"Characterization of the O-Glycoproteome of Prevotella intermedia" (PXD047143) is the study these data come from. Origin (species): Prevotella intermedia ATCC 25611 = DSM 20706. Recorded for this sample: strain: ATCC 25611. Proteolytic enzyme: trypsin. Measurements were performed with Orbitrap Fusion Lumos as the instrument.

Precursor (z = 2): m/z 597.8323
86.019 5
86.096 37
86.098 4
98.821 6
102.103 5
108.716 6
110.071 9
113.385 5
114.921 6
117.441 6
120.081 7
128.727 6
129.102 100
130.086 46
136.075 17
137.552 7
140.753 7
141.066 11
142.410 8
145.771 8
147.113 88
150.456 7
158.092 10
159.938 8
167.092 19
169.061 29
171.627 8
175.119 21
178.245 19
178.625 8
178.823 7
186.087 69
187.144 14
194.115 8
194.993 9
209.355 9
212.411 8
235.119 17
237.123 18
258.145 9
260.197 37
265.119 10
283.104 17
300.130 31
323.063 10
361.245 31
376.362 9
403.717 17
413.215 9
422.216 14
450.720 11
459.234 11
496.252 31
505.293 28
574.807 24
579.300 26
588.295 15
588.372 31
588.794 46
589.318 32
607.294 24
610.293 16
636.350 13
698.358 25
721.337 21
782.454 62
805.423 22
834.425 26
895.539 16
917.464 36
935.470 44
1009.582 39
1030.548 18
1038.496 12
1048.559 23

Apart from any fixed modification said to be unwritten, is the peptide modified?
Yes: carbamidomethylation on H5.

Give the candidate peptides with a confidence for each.
GQNLH[+57.0215]NITIK - 90%

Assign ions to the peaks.
86.10: Imm-L/I
110.07: Imm-H
129.10: y1-H2O
130.09: y1-NH3
147.11: y1
158.09: a2
169.06: b2-NH3
186.09: b2
260.20: y2
283.10: b3-NH3
300.13: b3
361.25: y3
413.22: b4
422.22: internal NLH[+57.0215]
459.23: b8-H2O(2+)
505.29: y8(2+)
579.30: a5
588.37: y5
589.32: precursor-NH3(2+)
607.29: b5
721.34: b6
782.45: y6
834.43: b7
895.54: y7
917.46: b8-H2O
935.47: b8
1009.58: y8
1030.55: b9-H2O
1048.56: b9

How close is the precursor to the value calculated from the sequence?
Calculated m/z 597.8331 implies an error of -1.4 ppm.

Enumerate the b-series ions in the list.
b2, b3, b4, b5, b6, b7, b8 and b9.

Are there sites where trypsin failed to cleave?
No, none.